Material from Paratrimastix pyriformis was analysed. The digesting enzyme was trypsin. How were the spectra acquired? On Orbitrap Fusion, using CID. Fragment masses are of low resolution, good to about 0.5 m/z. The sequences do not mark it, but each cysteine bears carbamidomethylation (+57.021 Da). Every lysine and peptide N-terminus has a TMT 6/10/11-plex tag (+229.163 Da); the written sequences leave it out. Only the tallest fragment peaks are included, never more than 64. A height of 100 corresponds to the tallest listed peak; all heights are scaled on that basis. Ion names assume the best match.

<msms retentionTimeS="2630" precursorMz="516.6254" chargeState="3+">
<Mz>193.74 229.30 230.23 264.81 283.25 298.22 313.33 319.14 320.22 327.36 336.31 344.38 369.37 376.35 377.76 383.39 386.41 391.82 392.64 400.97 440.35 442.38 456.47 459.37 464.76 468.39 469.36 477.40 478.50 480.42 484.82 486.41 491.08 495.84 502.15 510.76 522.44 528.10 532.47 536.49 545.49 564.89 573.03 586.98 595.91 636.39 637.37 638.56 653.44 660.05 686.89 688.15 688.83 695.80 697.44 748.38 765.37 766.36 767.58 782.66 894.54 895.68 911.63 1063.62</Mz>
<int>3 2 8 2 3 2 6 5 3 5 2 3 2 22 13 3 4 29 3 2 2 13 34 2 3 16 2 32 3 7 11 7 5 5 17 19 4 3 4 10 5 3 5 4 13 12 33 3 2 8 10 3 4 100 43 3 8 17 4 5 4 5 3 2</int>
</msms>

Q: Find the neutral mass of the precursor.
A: It comes to 1546.854 Da, via (m/z − 1.00728) × 3.

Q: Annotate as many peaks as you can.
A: 327.36 (b4²⁺), 376.35 (y1), 386.41 (b1), 391.82 (b5²⁺), 456.47 (b6²⁺), 459.37 (y2-H2O), 468.39 (b2-NH3), 469.36 (b2-NH3+i), 477.40 (y2), 478.50 (y2+i), 510.76 (precursor-H2O³⁺), 532.47 (y7²⁺), 536.49 (b7²⁺), 586.98 (b8²⁺), 636.39 (b4-NH3), 637.37 (y3), 638.56 (y3+i), 653.44 (b4), 766.36 (y4), 782.66 (b5), 911.63 (b6), 1063.62 (y7)

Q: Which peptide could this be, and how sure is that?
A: RVPAEECTK (prob. 0.99)

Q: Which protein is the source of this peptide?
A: peptidylprolyl isomerase (PAPYR_3226, A0ABQ8UN35), residues 40 to 48.

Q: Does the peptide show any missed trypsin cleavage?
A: The sequence shows 1: after R1.

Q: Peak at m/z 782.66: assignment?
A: That's b5 at m/z 782.66, in other words the first 5 residues (RVPAE), charge 1+.

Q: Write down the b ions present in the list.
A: b1, b4, b5, b6, b7 and b8.